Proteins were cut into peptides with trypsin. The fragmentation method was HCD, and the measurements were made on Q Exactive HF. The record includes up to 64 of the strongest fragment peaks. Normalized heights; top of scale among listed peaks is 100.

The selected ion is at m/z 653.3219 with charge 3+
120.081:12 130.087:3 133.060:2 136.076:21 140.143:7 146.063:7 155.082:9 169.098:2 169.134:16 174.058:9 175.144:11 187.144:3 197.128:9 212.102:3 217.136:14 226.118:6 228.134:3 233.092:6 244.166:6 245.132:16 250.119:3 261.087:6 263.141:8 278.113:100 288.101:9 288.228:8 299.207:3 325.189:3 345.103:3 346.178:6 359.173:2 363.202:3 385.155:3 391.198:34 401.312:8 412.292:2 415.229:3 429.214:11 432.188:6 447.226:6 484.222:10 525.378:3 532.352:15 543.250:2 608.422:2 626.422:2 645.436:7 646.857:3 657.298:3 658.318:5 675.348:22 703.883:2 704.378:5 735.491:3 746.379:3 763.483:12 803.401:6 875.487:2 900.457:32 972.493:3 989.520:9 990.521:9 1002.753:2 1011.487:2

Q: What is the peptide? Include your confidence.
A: (ac)-MNPVYSPVQPGAPYGNPK (very high)

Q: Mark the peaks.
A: y9+ (900.46); y6+ (675.35); immonium Y (136.08); b4+ (484.22); b2+ (288.10); b1+ (174.06); a1+ (146.06); int PGA (226.12); int PVYS (447.23); y2+ (244.17); int PYGN (432.19); y8+ (803.40); y6-NH3+ (658.32); b3+ (385.16); int PVQ (325.19); y7+ (746.38); y4+ (415.23); y1-NH3+ (130.09); y10-NH3+ (1011.49)

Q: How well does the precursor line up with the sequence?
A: Against the calculated m/z of 653.3207, the error is +1.8 ppm.

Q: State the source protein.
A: Protein FAM168A (FAM168A, Q92567), residues 1 to 18.

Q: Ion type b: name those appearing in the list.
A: b1, b2, b3 and b4.